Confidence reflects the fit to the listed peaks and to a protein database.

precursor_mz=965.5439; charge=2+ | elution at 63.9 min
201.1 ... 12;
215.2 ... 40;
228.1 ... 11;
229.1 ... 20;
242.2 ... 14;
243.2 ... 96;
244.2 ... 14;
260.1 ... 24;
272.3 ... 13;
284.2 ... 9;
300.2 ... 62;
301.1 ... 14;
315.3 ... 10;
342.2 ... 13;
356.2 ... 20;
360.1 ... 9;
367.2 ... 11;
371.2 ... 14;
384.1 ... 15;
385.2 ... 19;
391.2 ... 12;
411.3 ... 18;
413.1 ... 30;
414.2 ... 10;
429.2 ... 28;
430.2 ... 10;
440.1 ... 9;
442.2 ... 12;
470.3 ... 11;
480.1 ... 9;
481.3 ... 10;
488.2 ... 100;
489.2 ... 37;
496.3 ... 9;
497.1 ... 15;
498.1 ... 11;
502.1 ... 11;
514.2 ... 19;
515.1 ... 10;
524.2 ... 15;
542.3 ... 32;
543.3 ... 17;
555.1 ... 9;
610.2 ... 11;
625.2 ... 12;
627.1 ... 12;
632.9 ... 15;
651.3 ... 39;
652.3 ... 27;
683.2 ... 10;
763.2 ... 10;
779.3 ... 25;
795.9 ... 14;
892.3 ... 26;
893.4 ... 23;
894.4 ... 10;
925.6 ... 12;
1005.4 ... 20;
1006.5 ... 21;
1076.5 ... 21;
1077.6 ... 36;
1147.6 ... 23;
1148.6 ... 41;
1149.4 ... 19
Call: IELGEIQAALLQYPMIK [99%]
Elemental formula: C89H148N20O25S; Precursor mass error: +4.5 ppm; Intensity explained: 49%; Backbone bonds with an ion: 13 of 16; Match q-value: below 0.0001; Source protein: Plipastatin synthase subunit B (ppsB, P39846); Residues: 1907-1923; Taxon: Bacillus subtilis; Observed mass: 1929.073 Da
Assignments: y2 260.1, y3 391.2, y4 488.2, y5 651.3, y6 779.3, y7 892.3, y8 1005.4, y9 1076.5, y10 1147.6, b2 243.2, b3 356.2, b4 413.1, b5 542.3, b9 925.6, y2-H2O 242.2, y4-H2O 470.3, b5-H2O 524.2, a2 215.2, a4 385.2, a5 514.2, b4 13C 414.2, y4 13C 489.2

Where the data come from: Sample origin: Bacillus subtilis subsp. subtilis NCIB 3610 = ATCC 6051 = DSM 10. Time-resolved study of metabolic remodeling during pellicle biofilm development in Bacillus subtilis, combining metabolomics, transcriptomics and proteomics. Biofilm cells were sampled at time points from 8 to 32 hours of growth; these runs are proteomic analyses of late biofilm time points. The sample: strain: NCIB 3610; material: pellicle biofilm cells; time: 32 h. Protease used: trypsin. These are HCD spectra. Low-resolution MS/MS; allow 0.5 m/z on fragment masses.